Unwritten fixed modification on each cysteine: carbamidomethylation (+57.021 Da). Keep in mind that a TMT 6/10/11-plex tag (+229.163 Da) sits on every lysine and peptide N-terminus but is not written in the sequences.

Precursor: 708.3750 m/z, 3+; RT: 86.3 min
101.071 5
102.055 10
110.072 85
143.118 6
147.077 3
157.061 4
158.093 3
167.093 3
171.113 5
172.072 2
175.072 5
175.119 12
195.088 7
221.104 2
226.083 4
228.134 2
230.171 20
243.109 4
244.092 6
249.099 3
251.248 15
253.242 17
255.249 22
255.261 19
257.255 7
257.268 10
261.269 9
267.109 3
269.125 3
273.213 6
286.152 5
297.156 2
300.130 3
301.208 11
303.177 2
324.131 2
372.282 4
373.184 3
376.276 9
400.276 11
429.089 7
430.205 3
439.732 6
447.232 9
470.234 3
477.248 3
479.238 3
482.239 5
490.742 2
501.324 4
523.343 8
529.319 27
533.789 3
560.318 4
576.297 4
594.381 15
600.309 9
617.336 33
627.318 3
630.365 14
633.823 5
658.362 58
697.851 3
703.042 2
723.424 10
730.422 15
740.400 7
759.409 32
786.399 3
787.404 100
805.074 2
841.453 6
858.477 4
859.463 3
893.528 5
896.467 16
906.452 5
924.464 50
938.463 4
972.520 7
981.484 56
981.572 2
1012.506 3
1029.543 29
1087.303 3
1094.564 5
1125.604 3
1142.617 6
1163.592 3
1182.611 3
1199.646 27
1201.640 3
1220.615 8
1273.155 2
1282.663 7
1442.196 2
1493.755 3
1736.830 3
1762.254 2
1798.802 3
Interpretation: AVEEEHGLGNQIGLGSQR
Est. probability: 0.99
Modified residues: only the fixed ones
Chemical formula: C86[13C]4H148N27[15N]O31
Share of listed intensity explained: 72%
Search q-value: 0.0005
Measured neutral mass: 2122.103 Da
Order not fixed by the main ion series: G15-S16
Fragment matches:
787.404 → b5
110.072 → imm. H
658.362 → b4
981.484 → b7
924.464 → b6
617.336 → y6
759.409 → a5
1029.543 → y10
529.319 → b3
1199.646 → y12
230.171 → cleaved tag
896.467 → a6
730.422 → y7
630.365 → a4
175.119 → y1
400.276 → b2
301.208 → b1
102.055 → imm. E
447.232 → y4
600.309 → y6-17
195.088 → int HG
972.520 → y9
273.213 → a1
143.118 → int GL-28
841.453 → y8-17
286.152 → y2-17
906.452 → b6-18
171.113 → int GL
101.071 → imm. Q
1094.564 → b8
482.239 → b7-18^2+
858.477 → y8
576.297 → b9^2+
501.324 → a3
243.109 → int NQ
560.318 → y5
372.282 → a2
300.130 → int GNQ
373.184 → y3-17
430.205 → y4-17
167.093 → int HG-28
158.093 → y1-17
1125.604 → y11-17
249.099 → int EH-18
267.109 → int EH
172.072 → int GN
324.131 → int EHG
228.134 → int GLG
303.177 → y2

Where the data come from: The sample is from Cyprinodon variegatus. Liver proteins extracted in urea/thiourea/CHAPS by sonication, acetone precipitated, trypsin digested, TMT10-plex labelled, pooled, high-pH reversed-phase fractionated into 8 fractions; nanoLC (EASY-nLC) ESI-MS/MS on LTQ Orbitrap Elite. Experimental condition: run type: fraction series; material: liver; sex: male; TMT mix: 5 ethinyl estradiol 100 ng/L pools and 5 solvent control (DMSO) pools; time: 7 days exposure. Digest: trypsin. Spectra were acquired on LTQ Orbitrap Elite.